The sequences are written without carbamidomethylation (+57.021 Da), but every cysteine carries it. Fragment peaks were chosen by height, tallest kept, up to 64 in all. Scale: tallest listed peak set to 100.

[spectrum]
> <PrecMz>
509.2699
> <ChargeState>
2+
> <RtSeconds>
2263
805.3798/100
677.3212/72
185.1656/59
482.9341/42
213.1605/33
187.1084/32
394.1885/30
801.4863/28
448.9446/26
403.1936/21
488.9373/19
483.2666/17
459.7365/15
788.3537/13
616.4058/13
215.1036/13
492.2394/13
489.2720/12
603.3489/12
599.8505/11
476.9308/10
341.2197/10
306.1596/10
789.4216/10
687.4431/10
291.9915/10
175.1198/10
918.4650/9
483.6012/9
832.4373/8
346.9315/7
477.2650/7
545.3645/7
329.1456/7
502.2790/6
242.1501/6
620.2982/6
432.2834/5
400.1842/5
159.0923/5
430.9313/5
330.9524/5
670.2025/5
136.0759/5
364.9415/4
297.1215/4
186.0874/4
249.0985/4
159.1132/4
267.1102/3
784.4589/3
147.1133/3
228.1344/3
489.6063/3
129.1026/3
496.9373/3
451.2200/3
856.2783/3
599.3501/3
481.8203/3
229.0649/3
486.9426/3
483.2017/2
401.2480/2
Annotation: y1 +R at 175.12 | y2 +M at 306.16 | y3 +W at 492.24 | y4 +Q at 620.30 | y5 +G at 677.32 | y6 +Q at 805.38 | y6²⁺ at 403.19 | y7 +L at 918.47 | y7²⁺ at 459.74 | b2 +VL at 213.16 | b3 +Q at 341.22 | y6-NH3 at 788.35 | y7-NH3²⁺ at 451.22 | a2 at 185.17 | int(QG) at 186.09 | int(LQ) at 242.15 | imm W at 159.09
Ranked matches:
1. VLQGQWMR, probability 99%
PTMs: none; Elemental formula: C45H72N14O11S; Bond coverage: 7 of 7

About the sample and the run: Sample origin: Homo sapiens. Fragmentation was done with HCD.